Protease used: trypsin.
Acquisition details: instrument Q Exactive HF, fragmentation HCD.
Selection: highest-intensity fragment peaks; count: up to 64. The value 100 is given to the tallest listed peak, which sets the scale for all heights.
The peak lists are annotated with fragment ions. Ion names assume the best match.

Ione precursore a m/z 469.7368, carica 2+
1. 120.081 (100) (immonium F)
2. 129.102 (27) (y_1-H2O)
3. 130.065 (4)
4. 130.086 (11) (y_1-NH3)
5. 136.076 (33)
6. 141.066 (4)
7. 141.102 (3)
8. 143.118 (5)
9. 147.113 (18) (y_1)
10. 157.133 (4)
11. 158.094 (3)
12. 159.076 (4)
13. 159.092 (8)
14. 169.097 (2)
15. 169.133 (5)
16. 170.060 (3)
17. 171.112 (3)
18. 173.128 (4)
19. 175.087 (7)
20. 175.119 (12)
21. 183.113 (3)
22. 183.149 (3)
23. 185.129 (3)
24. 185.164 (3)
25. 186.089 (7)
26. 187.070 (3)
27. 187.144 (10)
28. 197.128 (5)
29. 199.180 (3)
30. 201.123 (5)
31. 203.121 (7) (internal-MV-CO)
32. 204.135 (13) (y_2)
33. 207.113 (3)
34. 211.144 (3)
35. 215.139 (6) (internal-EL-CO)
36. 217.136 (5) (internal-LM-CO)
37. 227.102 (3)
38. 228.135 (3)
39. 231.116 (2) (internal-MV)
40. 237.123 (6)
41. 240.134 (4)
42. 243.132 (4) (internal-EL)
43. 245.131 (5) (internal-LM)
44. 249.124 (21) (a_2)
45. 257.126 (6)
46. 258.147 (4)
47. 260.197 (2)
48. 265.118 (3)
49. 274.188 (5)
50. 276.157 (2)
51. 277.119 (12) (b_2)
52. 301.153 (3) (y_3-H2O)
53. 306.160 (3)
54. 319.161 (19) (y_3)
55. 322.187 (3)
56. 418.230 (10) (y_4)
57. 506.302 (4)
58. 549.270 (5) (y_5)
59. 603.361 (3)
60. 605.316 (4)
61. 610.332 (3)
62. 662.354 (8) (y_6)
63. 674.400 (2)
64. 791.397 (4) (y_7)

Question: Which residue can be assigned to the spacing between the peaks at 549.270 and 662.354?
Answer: Gap of 113.084 observed, consistent with residue mass 113.084 for leucine or isoleucine (L/I).

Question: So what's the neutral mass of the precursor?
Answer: From (m/z − 1.00728) × 2 we get 937.459 Da.

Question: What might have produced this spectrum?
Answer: FELMVN[Deamidated]GK, probability 0.99

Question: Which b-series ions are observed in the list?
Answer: b2.

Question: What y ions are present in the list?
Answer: y1, y2, y3, y4, y5, y6 and y7.